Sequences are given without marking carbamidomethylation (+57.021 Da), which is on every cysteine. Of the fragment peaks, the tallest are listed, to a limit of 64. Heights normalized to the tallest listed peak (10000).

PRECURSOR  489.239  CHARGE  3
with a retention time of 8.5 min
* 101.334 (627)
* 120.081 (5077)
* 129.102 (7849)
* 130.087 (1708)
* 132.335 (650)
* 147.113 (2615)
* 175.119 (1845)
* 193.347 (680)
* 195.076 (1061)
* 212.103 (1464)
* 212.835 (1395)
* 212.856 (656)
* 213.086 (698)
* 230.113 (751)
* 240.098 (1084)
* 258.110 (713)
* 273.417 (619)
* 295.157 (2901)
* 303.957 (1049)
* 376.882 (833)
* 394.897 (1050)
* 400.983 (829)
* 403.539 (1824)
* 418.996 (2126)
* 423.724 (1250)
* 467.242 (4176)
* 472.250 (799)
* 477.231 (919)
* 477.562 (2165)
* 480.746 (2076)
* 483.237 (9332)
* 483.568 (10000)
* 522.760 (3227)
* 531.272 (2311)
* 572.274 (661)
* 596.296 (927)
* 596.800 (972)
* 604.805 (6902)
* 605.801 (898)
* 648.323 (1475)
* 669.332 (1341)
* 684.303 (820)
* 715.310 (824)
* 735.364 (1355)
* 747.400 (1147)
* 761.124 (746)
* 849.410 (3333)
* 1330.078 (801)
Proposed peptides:
1) QEFQSKEERER | confident
Chemical formula: C60H96N20O23
Calculated mass: 1464.6957 Da
Protein's organism: Mus musculus
Neutral mass: 1464.695 Da
Peaks accounted for:
* 175.119 = y(1)
* 295.157 = y(4)^2
* 423.724 = y(6)^2
* 467.242 = y(7)^2
* 531.272 = y(8)^2
* 604.805 = y(9)^2
* 403.539 = y(9)^3
* 669.332 = y(10)^2
* 258.110 = b(2)
* 572.274 = y(4)-NH3
* 522.760 = y(8)-NH3^2
* 596.296 = y(9)-NH3^2
* 240.098 = b(2)-H2O
* 230.113 = a(2)
* 483.237 = precursor-H2O^3
* 483.568 = precursor-NH3^3
* 120.081 = immonium F
* 596.800 = y(9)-NH3^2 13C

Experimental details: organism=Mus musculus. Enzyme: trypsin. Note that the data were acquired on Q Exactive HF with HCD fragmentation.